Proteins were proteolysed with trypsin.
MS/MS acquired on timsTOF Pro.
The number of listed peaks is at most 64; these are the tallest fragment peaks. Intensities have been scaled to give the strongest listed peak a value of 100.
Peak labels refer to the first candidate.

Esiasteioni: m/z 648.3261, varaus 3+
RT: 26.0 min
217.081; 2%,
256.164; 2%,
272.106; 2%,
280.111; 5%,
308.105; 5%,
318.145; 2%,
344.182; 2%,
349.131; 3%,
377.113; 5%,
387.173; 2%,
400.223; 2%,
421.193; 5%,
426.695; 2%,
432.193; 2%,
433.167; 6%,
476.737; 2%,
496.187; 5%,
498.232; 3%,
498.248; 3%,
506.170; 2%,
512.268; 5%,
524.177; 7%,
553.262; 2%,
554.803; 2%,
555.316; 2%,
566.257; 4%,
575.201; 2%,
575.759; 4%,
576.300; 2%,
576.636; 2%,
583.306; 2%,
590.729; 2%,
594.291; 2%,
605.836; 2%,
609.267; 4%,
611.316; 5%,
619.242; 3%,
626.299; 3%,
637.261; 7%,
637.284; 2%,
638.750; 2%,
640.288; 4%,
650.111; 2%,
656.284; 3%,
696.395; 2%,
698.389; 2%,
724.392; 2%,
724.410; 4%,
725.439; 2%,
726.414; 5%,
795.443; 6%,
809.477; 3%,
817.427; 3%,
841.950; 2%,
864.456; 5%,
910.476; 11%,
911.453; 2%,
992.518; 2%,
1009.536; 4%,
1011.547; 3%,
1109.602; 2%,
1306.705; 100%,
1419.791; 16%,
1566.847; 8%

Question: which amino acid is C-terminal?
It is arginine (R).

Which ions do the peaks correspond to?
217.081 is b2 | 280.111 is int. C(cam)F-CO | 308.105 is int. C(cam)F | 377.113 is b3 | 496.187 is a4 | 498.248 is y4 | 506.170 is b4-H2O | 512.268 is int. PTVVD | 524.177 is b4 | 554.803 is y10^2 | 576.300 is y15^3 | 576.636 is y15^3 M+1 | 583.306 is int. PTVVDA | 594.291 is y5-NH3 | 609.267 is a5 | 611.316 is y5 | 619.242 is b5-H2O | 637.261 is b5 | 724.410 is y6 | 795.443 is y7 | 910.476 is y8 | 992.518 is y9-NH3 | 1009.536 is y9 | 1306.705 is y12 | 1419.791 is y13 | 1566.847 is y14

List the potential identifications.
SEC(cam)FIPTVVDALIHADR [very high, 99%]